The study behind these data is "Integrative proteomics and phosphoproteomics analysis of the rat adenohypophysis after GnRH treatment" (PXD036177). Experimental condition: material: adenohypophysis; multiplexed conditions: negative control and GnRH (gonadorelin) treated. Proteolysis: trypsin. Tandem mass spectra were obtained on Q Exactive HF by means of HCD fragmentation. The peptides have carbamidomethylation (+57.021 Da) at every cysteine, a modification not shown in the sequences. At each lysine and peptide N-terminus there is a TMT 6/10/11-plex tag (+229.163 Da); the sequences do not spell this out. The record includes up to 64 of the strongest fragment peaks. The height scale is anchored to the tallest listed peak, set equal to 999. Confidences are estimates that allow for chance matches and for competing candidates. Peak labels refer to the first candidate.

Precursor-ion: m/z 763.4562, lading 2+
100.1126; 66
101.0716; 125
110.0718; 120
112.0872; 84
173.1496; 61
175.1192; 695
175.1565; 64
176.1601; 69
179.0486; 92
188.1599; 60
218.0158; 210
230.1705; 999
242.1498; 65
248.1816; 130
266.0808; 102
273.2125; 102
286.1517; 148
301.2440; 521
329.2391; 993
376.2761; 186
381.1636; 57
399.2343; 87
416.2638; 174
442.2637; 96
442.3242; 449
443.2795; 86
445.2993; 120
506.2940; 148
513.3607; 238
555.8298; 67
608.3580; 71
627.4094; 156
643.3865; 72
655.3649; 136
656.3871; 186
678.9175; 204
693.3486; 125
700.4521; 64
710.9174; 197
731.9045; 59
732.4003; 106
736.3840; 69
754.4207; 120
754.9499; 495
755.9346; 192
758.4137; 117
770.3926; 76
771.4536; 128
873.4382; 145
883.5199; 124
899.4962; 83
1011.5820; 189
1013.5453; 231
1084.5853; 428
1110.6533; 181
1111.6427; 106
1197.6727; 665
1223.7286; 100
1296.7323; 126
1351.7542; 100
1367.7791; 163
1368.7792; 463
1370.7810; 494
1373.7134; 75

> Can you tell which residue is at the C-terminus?
R, that is, arginine.

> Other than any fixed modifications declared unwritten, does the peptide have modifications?
Nope.

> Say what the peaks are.
- y1, 175.1192
- y3, 416.2638
- y5, 643.3865
- y6, 771.4536
- y7, 899.4962
- y8, 1013.5453
- y9, 1084.5853
- y10, 1197.6727
- b1, 329.2391
- b2, 442.3242
- b3, 513.3607
- b4, 627.4094
- b6, 883.5199
- b7, 1011.5820
- b8, 1110.6533
- b9, 1223.7286
- y2-NH3, 286.1517
- y3-NH3, 399.2343
- y6-NH3, 754.4207
- a1, 301.2440
- precursor-NH3++, 754.9499
- internal LQ, 242.1498
- imm(Q), 101.0716
- imm(R-NH3), 112.0872
- tag ion, 230.1705

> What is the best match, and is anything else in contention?
VIANQQQVLQR
Match probability: 99%
Probably mixed in: VNPDDVGGEALGR (2+, m/z 764.40): b2 443.2795, b4 655.3649, y8 758.4137, b5 770.3926, y9 873.4382